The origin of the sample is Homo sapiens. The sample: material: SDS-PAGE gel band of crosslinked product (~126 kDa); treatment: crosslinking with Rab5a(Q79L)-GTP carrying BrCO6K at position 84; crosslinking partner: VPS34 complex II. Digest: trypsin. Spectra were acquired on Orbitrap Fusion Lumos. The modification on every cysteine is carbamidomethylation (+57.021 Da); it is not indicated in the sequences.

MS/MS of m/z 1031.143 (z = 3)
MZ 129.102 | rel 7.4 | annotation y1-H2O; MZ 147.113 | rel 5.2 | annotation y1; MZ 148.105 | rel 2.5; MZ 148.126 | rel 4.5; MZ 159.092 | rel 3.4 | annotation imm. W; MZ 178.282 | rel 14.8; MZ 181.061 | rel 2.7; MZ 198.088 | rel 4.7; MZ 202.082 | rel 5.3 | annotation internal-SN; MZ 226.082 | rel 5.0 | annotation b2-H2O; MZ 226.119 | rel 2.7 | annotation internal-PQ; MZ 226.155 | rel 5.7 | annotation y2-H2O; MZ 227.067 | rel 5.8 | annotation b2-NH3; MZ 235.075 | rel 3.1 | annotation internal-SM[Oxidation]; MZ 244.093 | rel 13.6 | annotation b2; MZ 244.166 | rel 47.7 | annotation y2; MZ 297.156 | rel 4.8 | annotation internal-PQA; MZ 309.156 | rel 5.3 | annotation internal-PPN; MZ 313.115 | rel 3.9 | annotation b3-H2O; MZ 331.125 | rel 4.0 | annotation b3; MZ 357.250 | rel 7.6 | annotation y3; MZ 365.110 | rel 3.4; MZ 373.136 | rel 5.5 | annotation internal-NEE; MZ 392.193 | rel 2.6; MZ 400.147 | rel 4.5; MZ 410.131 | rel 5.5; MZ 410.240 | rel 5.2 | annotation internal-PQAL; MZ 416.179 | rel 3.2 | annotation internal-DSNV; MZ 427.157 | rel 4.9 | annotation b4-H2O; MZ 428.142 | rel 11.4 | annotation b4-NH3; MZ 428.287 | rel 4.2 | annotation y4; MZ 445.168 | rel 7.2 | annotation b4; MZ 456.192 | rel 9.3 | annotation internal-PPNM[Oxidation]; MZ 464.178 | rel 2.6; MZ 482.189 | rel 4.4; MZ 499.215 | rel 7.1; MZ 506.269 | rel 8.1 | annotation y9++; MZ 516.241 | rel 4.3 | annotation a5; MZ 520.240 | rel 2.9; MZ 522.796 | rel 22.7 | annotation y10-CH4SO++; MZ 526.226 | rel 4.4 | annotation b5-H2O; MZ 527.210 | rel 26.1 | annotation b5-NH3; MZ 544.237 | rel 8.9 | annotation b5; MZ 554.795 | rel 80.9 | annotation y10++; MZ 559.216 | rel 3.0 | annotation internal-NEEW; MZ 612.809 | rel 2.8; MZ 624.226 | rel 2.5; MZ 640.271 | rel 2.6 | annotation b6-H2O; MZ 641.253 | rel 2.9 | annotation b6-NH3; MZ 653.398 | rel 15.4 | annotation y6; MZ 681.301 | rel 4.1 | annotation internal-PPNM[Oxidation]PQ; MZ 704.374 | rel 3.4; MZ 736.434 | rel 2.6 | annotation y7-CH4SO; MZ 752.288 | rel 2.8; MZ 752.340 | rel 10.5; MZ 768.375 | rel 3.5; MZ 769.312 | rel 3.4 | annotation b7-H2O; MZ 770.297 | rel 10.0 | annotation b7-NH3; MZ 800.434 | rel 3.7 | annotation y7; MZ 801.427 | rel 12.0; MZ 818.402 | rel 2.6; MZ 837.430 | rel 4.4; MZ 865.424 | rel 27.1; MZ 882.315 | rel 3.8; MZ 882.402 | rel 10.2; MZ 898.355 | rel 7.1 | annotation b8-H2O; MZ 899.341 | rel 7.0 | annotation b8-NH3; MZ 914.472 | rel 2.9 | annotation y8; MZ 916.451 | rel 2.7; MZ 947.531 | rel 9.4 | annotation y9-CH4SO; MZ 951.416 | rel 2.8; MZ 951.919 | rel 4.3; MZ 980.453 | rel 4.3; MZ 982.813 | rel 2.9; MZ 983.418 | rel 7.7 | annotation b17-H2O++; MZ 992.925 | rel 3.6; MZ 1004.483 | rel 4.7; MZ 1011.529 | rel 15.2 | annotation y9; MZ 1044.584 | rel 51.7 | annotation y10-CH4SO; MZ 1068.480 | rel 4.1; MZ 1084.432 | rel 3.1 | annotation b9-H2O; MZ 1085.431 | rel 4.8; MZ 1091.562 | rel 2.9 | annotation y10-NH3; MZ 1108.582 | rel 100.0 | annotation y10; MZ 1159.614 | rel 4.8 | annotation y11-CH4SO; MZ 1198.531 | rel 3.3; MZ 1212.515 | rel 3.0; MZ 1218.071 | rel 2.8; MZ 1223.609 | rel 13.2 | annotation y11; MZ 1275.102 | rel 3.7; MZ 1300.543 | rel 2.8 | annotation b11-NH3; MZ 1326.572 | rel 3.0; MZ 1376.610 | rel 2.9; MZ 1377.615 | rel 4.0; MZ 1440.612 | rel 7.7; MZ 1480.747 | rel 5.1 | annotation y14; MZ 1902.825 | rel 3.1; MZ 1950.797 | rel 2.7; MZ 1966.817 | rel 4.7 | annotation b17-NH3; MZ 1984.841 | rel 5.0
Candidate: QDSNVNEEWKSM[Oxidation]FGSLDPPNM[Oxidation]PQALPK
Confidence: 99%
Elemental formula: C133H203N35O46S2 | Calculated mass: 3090.4063 Da | Explained intensity: 74% | Cleavages seen: 15 of 26 | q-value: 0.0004 | From protein: Phosphoinositide 3-kinase regulatory subunit 4 (PIK3R4, Q99570) | Organism: Homo sapiens